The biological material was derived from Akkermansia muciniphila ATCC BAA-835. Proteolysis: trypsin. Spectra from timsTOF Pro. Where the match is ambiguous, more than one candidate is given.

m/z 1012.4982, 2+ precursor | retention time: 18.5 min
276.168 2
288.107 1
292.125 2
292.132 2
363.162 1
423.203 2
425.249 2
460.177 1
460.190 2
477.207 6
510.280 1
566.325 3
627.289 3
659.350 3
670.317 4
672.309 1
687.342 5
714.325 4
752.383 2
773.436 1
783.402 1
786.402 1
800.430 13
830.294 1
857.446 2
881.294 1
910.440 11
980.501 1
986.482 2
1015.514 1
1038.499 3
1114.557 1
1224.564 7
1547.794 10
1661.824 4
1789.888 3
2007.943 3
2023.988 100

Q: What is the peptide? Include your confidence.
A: AYGANPLIGEQPVSGFM[+15.9949]TR
Certainty: 99%

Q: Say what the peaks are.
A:
  276.168 y2
  292.132 b3
  363.162 b4
  423.203 y3
  460.177 b5-NH3
  477.207 b5
  627.289 y5
  659.350 a7
  670.317 b7-NH3
  687.342 b7
  714.325 y6
  783.402 b8-NH3
  800.430 b8
  857.446 b9
  910.440 y8
  980.501 precursor-CH4SO++
  986.482 b10
  1038.499 y9
  1114.557 b11
  1224.564 y11
  1547.794 y14
  1661.824 y15
  1789.888 y17
  2023.988 precursor

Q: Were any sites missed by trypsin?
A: None present.

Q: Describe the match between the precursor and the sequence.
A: Calculation gives m/z 1012.4989, hence an error of -0.7 ppm.

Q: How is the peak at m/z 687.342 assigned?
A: Peak at m/z 687.342, assigned b7: the first 7 residues (AYGANPL), charge 1+.

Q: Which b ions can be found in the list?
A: b3, b4, b5, b7, b8, b9, b10 and b11.